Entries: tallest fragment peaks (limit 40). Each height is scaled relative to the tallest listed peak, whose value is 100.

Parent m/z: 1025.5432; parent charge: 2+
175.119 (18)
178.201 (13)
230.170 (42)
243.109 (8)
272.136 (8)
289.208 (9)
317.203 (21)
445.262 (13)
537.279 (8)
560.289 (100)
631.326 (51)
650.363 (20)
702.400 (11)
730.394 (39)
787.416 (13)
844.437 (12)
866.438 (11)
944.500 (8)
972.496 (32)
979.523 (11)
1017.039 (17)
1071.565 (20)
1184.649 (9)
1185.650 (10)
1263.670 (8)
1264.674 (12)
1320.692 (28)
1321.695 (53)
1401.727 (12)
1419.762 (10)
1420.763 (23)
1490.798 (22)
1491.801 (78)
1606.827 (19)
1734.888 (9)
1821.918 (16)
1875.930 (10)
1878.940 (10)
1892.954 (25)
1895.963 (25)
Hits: {"[TMT6plex]-SQDAVGGQVLSELFTNR": 0.99}
Modified residues: a TMT 6/10/11-plex tag on the N-terminus
Formula: C85[13C]4H145N24[15N]O30
Calculated monoisotopic mass: 2049.0694 Da
Share of listed intensity explained: 66%
Bond coverage: 13 of 16
Source protein: Carboxylesterase 1D (Ces1d, Q8VCT4)
Protein positions: 88-104
Organism: Mus musculus
Measured neutral mass: 2049.072 Da
Peptide ends: one end was not made by the enzyme
Stretches of unproven order: S11-E12, F14-N16
Explained peaks: 560.29 -> b3; 631.33 -> b4; 230.17 -> cleaved tag; 730.39 -> b5; 972.50 -> b8; 1320.69 -> y12; 1490.80 -> y14; 317.20 -> b1; 1071.57 -> b9; 650.36 -> y5; 175.12 -> y1; 1017.04 -> prec-NH3++; 445.26 -> b2; 787.42 -> b6; 1264.67 -> y11 M+1; 844.44 -> b7; 979.52 -> y8; 702.40 -> a5; 866.44 -> y7; 1185.65 -> b10 M+1; 1419.76 -> y13; 1184.65 -> b10; 289.21 -> a1; 944.50 -> a8; 1263.67 -> y11; 272.14 -> y2-NH3; 243.11 -> int(GGQ); 537.28 -> y4

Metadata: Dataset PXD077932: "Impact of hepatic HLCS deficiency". Taxon: Mus musculus. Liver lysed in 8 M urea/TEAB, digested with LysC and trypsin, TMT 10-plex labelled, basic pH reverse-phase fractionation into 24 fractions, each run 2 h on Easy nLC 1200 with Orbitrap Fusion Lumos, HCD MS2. Experimental condition: run type: fraction series; material: liver; genotype: Hlcs floxed; time: 24 h fasted; tmt mix: eGFP-injected control and iCre-injected Hlcs liver knockout; fraction: 4. Enzymatic digestion was performed using trypsin. The measurements used Orbitrap Fusion Lumos as the mass spectrometer and HCD for fragmentation.